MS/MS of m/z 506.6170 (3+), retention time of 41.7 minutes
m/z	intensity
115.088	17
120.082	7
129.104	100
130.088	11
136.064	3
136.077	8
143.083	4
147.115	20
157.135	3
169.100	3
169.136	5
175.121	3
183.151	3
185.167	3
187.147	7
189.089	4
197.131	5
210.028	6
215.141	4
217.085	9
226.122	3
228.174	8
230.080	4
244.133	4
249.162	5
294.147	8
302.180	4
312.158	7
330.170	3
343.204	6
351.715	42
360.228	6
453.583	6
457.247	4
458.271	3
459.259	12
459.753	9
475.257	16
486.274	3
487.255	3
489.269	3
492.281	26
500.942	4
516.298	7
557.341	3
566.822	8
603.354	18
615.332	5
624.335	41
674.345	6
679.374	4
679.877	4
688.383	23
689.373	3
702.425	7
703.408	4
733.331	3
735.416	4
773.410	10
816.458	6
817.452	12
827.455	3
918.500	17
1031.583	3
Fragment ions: {"y1 +K": 147.115, "y3 +NV": 360.228, "y4 +D": 475.257, "y5 +K": 603.354, "y5 2+": 302.180, "y6 +V": 702.425, "y6 2+": 351.715, "y7 +D": 817.452, "y8 +T": 918.500, "y8 2+": 459.753, "y9 +I": 1031.583, "y9 2+": 516.298, "y10 2+ +T": 566.822, "y11 2+ +D": 624.335, "y12 2+ +K": 688.383, "b1 +(carb)-V": 143.083, "b4 +KDT": 487.255, "b4 2+": 244.133, "y1-H2O": 129.104, "y1-NH3": 130.088, "y2-H2O": 228.174, "y3-NH3": 343.204, "y4-H2O": 457.247, "y11-H2O 2+": 615.332, "y12-H2O 2+": 679.374, "a1": 115.088, "a4": 459.259, "precursor-NH3 3+": 500.942, "internal TI-CO": 187.147, "internal DT-CO": 189.089, "internal TI-H2O": 197.131, "internal TI": 215.141, "internal DT": 217.085, "internal DN": 230.080, "internal DTI-H2O": 312.158, "internal DTI": 330.170, "y12-H2O 2+ isotope": 679.877}
First choice: (carb)-VKDTITDVKDNVK (confidence 85%)
Chemical formula: C64H112N18O24
Monoisotopic mass: 1516.8097 Da
Precursor mass error: +12.8 ppm
Share of listed intensity explained: 77%
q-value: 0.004
Measured neutral mass: 1516.829 Da

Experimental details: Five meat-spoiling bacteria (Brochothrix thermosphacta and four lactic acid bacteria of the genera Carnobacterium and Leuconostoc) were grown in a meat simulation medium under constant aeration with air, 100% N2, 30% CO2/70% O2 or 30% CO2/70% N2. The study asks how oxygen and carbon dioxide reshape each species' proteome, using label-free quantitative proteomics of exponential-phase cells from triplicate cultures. Sample conditions: material: bacterial cells; medium: meat simulation medium; time: exponential growth phase. Protease for the digest: trypsin. Instrument = Q Exactive HF-X; fragmentation = HCD.